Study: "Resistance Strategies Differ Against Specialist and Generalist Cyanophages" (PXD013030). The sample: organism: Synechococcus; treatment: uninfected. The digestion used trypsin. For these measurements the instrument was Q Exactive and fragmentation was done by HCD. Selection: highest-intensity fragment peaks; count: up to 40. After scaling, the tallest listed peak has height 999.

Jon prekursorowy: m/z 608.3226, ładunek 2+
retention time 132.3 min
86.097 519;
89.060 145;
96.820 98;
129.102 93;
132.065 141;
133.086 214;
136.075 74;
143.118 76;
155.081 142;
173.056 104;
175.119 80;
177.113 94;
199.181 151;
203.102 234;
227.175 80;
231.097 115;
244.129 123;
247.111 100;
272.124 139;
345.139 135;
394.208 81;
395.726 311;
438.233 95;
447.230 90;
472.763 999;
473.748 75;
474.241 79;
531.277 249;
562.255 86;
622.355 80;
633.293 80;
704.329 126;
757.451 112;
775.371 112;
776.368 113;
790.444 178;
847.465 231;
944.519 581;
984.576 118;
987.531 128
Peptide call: DGVPGPAAIGFSK
Match confidence: near certain
Modifications: none | Theoretical neutral mass: 1214.6295 Da | Matched intensity: 54% | Measured neutral mass: 1214.631 Da
Fragment matches:
86.10	immonium L/I
129.10	y1-H2O
155.08	int PG
173.06	b2
244.13	a3
272.12	b3
394.21	int PGPAA
395.73	y8++
438.23	y4
472.76	y10++
622.36	y6
790.44	y8
847.47	y9
944.52	y10